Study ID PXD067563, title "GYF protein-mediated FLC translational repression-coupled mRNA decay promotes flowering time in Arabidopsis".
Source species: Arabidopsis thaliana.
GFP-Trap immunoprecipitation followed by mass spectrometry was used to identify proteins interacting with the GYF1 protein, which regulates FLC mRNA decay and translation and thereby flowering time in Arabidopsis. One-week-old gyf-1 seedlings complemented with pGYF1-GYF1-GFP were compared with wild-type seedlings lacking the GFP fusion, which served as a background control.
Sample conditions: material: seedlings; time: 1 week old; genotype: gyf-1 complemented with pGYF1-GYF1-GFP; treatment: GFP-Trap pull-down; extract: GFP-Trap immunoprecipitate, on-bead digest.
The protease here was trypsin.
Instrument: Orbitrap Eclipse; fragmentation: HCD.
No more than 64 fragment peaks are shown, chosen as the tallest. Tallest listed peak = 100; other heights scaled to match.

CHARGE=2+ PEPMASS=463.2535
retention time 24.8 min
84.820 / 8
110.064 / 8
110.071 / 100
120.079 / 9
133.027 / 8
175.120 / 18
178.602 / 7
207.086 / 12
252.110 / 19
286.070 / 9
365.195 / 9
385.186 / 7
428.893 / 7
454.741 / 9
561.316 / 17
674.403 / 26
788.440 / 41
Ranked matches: {"HNLWVTR": 0.98}
PTMs: none | Share of listed intensity explained: 76% | Cleavages seen: 4 of 6 | Neutral mass: 924.492 Da
Fragment matches: 175.120 (y1), 561.316 (y4), 674.403 (y5), 788.440 (y6), 252.110 (b2), 365.195 (b3), 454.741 (precursor-NH3++), 110.071 (immonium H)